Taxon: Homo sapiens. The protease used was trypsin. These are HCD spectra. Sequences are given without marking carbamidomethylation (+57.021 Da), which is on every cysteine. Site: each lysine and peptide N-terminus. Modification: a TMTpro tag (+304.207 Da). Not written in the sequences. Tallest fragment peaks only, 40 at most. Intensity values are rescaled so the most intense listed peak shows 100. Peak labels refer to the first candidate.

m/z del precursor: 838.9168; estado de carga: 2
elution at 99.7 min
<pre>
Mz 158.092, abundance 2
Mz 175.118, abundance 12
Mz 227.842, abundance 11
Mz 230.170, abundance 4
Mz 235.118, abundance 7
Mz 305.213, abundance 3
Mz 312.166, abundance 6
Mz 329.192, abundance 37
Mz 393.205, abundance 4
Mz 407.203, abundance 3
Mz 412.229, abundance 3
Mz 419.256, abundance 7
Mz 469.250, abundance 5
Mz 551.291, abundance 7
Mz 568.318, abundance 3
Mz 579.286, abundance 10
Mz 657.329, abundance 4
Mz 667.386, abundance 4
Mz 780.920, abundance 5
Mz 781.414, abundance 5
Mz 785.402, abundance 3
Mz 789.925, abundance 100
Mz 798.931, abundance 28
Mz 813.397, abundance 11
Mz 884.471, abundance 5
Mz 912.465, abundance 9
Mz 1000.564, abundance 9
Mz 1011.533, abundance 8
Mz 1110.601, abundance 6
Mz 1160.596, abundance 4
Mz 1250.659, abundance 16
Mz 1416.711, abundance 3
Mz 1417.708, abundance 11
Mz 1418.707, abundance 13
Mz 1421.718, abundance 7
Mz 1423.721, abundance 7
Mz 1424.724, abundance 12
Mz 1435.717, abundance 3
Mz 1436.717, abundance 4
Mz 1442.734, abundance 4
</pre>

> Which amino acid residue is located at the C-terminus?
Arginine, i.e. R.

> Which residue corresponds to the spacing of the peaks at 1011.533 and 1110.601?
The gap is 99.068, which matches valine (V), residue mass 99.068.

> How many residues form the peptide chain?
12 residues in total.

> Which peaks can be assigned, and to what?
158.092: y_1-NH3 | 175.118: y_1 | 235.118: internal PH | 305.213: intact tag | 312.166: y_3-NH3 | 329.192: y_3 | 412.229: y_4-H3PO4 | 419.256: b_1 | 469.250: y_5-H3PO4 | 551.291: a_2 | 568.318: y_6-H3PO4 | 579.286: b_2 | 667.386: y_7-H3PO4 | 785.402: a_4 | 789.925: precursor-H3PO4(2+) | 813.397: b_4 | 884.471: a_5 | 912.465: b_5 | 1000.564: y_10-H3PO4 | 1011.533: b_6 | 1110.601: b_7 | 1160.596: y_11-H3PO4 | 1250.659: b_9-H3PO4

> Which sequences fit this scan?
NCPHVVVGT[Phospho]PGR
Reliability: 99%
Competing matches: n/a

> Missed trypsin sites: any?
No missed cleavages.

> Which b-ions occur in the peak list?
b1, b2, b4, b5, b6 and b7.